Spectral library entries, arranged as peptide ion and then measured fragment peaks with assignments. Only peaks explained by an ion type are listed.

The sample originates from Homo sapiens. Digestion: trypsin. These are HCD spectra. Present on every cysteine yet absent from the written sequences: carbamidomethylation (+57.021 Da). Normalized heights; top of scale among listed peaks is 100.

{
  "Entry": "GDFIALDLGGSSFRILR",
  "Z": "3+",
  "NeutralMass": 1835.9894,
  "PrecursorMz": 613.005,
  "m_z": [120.081,157.133,173.056,175.119,185.129,201.123,229.118,233.165,261.160,288.203,292.129,300.156,320.124,401.287,405.212,433.207,476.250,496.787,504.245,553.328,610.840,667.383,693.895,702.901,759.444,774.460,832.978,918.513,975.537,1088.628],
  "intensity": [63.0,5.6,3.0,14.0,6.6,5.4,2.5,12.8,4.7,2.4,2.8,5.4,24.6,3.3,3.6,3.2,3.1,11.1,3.4,56.4,27.7,36.3,2.9,100.0,20.3,3.3,4.2,2.6,11.2,4.0],
  "assignment": ["imm. F","internal IA-CO","b2","y1","internal IA","internal LD-CO","internal LD","internal FI-CO","internal FI","y2","a3","internal ALD","b3","y3","a4","b4","a5","y9 2+","b5","y10 2+","y11 2+","y12 2+","y13-H2O 2+","y13 2+","y14 2+","y6-NH3","y15 2+","y8-NH3","y9-NH3","y10-NH3"]
}
Certainty: very high, 99%

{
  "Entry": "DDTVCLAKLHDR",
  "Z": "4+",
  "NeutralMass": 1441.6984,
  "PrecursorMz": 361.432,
  "m_z": [183.113,200.140,201.123,203.066,231.060,246.127,260.107,270.649,274.122,290.145,314.099,332.108,334.694,338.183,345.158,370.214,371.206,426.756,427.204,498.261,506.771,540.289,556.306,668.387,739.423,852.506],
  "intensity": [4.3,8.7,9.7,15.6,7.0,36.4,4.4,4.4,12.5,15.1,3.8,3.9,20.5,38.5,13.1,48.5,12.8,35.9,39.0,15.4,100.0,68.2,16.6,27.2,46.8,9.0],
  "assignment": ["internal TV-H2O","internal AK","internal TV","a2","b2","internal CL-CO","internal VC","y4 2+","internal CL","y2","b3-H2O","b3","y5 2+","y8 3+","internal CLA","y6 2+","y9 3+","y7 2+","y3","y8-NH3 2+","y8 2+","y4","y9 2+","y5","y6","y7"]
}
Certainty: very high, 99%